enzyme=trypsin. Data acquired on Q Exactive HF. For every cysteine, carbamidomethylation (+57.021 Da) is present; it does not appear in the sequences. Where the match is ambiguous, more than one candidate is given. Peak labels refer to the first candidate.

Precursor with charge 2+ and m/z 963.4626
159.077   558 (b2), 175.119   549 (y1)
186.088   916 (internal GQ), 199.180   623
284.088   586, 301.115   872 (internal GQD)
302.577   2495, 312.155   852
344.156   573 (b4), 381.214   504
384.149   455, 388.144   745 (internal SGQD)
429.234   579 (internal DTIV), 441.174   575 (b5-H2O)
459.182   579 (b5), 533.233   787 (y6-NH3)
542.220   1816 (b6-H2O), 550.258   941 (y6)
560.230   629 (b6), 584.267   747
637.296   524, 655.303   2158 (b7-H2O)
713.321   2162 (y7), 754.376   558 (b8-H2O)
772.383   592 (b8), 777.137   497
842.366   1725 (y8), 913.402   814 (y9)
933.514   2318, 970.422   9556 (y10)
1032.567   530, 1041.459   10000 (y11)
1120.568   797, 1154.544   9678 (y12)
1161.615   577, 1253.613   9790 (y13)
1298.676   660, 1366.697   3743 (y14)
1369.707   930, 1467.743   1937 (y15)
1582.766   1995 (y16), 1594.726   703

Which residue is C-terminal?
Residue: arginine (R).

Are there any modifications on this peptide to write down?
No, there is none to report.

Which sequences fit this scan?
ASGQDTIVLAGAEYGSGSSR, near certain